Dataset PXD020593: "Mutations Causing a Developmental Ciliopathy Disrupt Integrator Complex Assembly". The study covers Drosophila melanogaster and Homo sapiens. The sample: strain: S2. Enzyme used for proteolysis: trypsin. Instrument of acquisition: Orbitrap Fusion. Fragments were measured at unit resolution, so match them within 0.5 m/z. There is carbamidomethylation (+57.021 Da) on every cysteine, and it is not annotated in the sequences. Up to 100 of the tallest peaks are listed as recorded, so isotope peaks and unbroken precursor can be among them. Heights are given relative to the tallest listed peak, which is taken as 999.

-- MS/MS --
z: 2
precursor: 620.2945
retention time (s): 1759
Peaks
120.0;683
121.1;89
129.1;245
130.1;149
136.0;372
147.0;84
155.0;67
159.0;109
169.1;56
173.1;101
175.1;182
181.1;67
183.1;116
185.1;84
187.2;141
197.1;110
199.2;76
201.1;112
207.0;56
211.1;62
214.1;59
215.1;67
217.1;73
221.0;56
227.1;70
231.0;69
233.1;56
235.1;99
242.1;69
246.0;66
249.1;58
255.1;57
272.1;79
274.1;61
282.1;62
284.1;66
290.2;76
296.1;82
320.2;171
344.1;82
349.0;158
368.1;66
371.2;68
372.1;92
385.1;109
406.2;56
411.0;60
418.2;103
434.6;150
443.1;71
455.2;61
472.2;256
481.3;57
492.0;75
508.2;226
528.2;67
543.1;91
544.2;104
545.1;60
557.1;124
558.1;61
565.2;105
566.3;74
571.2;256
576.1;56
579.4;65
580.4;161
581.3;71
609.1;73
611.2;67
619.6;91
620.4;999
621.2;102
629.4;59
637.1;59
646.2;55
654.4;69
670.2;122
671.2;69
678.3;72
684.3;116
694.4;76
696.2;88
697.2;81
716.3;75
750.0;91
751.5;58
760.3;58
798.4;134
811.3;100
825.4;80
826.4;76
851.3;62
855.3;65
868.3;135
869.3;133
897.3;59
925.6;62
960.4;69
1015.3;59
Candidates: {"(-17.03)-QIFGDMFKDR": "confident"}
Modified residues: cyclisation to pyroglutamate on the N-terminus; Formula: C56H82N14O16S; Calculated mass: 1238.5754 Da; Backbone bonds with an ion: 8 of 9; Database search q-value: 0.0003; Observed mass: 1238.574 Da
Ion assignments: [(120.0, "imm. F"), (175.1, "y1+"), (197.1, "a2+"), (290.2, "y2+"), (344.1, "a3+"), (372.1, "b3+"), (418.2, "y3+"), (508.2, "y8++"), (544.2, "b5+"), (565.2, "y4+"), (696.2, "y5+"), (811.3, "y6+"), (868.3, "y7+"), (1015.3, "y8+")]